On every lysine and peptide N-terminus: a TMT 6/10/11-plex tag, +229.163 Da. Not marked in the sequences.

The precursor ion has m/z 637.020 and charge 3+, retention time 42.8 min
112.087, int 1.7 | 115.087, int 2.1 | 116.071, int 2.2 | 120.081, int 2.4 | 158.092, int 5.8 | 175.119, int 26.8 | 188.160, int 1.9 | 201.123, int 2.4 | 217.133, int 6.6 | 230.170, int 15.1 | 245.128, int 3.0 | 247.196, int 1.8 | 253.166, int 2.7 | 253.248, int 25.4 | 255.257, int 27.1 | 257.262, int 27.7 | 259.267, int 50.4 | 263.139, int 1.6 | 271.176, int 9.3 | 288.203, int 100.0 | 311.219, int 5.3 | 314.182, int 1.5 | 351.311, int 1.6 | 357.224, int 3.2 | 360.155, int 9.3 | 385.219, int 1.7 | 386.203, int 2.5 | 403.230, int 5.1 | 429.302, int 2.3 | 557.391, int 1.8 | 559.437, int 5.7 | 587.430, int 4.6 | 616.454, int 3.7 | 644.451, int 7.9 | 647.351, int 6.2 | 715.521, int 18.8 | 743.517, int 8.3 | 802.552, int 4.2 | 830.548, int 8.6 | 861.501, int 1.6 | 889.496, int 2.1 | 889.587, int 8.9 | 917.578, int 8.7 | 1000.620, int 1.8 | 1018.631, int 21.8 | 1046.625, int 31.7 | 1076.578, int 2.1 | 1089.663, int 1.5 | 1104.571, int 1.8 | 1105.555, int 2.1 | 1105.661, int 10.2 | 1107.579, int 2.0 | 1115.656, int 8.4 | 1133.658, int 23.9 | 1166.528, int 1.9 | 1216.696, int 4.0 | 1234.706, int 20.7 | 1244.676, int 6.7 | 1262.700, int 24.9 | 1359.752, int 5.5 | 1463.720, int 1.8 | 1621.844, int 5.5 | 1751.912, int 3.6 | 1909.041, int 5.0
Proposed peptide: KGVSSESEPFN(+0.98)LR - 0.99
Mods: deamidation on N11
Elemental formula: C78[13C]8H139N19[15N]2O27
Intensity explained: 70%
Backbone bonds with an ion: 12 of 12
Precursor neutral mass: 1908.038 Da
Residues the ladder does not order: none
Peaks accounted for: imm R-NH3 112.09; imm F 120.08; y1-NH3 158.09; y1 175.12; internal PF-CO 217.13; tag ion 230.17; internal PF 245.13; y2-NH3 271.18; y2 288.20; internal PFN(+0.98) 360.16; y3-H2O 385.22; y3-NH3 386.20; y3 403.23; a1 559.44; b1 587.43; a2 616.45; b2 644.45; y5 647.35; a3 715.52; b3 743.52; a4 802.55; b4 830.55; a5 889.59; b5 917.58; a6 1018.63; b6 1046.63; a7 1105.66; b7-H2O 1115.66; b7 1133.66; y10 1166.53; a8 1234.71; b8-H2O 1244.68; b8 1262.70; b9 1359.75; b11 1621.84; precursor 1909.04

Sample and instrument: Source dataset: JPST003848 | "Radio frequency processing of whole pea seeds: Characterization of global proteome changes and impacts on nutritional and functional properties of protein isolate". The sample derives from Lathyrus oleraceus subsp. oleraceus. The sample: material: seed protein isolate. The protease here was trypsin. Instrument = Q Exactive.